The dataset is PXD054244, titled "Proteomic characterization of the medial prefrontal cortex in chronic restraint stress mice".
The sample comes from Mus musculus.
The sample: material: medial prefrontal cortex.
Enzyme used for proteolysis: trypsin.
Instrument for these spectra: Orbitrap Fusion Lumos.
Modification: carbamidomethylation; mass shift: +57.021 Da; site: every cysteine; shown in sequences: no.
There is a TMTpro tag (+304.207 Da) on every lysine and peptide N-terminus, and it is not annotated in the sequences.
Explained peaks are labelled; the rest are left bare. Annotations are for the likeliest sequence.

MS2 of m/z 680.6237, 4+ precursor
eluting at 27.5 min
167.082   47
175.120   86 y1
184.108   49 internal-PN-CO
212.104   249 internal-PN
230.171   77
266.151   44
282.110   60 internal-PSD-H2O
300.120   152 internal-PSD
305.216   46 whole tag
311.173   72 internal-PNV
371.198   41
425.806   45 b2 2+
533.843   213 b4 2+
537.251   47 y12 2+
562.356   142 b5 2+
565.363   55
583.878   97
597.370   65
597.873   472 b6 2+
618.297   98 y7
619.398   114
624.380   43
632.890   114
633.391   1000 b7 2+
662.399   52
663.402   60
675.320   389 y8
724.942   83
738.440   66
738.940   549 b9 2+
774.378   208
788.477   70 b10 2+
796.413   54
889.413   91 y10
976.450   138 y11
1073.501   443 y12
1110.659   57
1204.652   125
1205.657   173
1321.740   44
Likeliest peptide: IKTDGAAPNVAPSDVGGGGGTNR (secure, 99%)
PTMs: only the fixed ones
Chemical formula: C102[13C]14H193N31[15N]4O39
Monoisotopic mass: 2718.4546 Da
Precursor error: +4.1 ppm
Share of listed intensity explained: 73%
Backbone bonds with an ion: 13 of 22
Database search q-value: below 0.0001
From protein: Contactin-1 (Cntn1, P12960)
Protein positions: 701-723
Species: Mus musculus
Observed mass: 2718.466 Da
Stretches of unproven order: I1-K2, T3-D4, P8-N9, D14-V15, G17-N22